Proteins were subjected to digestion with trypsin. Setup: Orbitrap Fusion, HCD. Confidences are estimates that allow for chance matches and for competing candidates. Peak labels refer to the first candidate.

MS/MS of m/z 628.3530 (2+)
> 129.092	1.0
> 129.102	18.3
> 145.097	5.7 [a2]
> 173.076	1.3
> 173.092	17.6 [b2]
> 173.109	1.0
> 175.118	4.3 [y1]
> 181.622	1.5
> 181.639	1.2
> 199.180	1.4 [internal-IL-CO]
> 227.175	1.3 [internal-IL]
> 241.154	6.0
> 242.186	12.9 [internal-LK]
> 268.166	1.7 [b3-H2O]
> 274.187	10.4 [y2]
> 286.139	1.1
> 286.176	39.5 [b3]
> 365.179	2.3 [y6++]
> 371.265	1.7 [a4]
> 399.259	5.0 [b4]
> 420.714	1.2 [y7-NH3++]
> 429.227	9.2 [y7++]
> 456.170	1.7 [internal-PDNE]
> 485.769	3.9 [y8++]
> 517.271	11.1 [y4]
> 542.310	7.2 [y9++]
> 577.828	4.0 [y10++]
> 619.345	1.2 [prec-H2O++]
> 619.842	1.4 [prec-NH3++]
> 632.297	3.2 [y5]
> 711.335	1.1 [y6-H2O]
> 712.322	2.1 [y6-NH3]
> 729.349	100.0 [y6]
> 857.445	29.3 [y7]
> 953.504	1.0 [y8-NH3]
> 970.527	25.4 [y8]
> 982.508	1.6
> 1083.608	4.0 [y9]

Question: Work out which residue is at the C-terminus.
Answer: R, arginine.

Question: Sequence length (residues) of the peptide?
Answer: Residue count: 11.

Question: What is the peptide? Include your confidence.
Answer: TAILKPDNEVR
Chance of being right: 99%

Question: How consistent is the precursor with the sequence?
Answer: The computed m/z is 628.3539; the error is therefore -1.4 ppm.